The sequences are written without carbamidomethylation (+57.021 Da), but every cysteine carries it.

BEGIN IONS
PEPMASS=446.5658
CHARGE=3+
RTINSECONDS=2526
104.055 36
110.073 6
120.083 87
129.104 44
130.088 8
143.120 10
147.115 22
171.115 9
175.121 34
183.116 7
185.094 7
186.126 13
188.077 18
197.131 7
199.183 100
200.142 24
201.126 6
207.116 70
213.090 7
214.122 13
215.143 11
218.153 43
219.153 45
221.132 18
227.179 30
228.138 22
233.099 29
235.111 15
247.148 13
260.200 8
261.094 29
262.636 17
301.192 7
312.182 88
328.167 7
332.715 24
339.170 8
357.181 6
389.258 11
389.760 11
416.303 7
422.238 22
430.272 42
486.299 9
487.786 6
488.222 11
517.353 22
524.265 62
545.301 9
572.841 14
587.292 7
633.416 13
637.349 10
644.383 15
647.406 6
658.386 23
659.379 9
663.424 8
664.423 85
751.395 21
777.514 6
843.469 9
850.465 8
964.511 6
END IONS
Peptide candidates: {"MEINVNLPDHR": "confident"}
Monoisotopic mass: 1336.6558 Da
Intensity explained: 27%
Cleavages seen: 8 of 10
Source protein: 3-dehydroquinate synthase (aroB, A0AAW8RAM8)
Identified fragments:
- y2, 312.182
- y4, 524.265
- immonium M, 104.055
- y1, 175.121
- b2, 261.094
- a2, 233.099
- y6, 751.395
- y4++, 262.636
- b4, 488.222
- y5, 637.349
- y7, 850.465
- internal EIN-H2O, 339.170
- b5, 587.292
- internal NVN, 328.167
- internal EIN, 357.181
- immonium H, 110.073
- y8, 964.511

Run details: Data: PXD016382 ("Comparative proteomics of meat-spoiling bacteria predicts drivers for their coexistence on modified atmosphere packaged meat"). Recorded for this sample: material: bacterial cells; medium: meat simulation medium; time: exponential growth phase. The peptides come from proteins digested with trypsin. Recorded with HCD fragmentation (instrument: Q Exactive HF-X).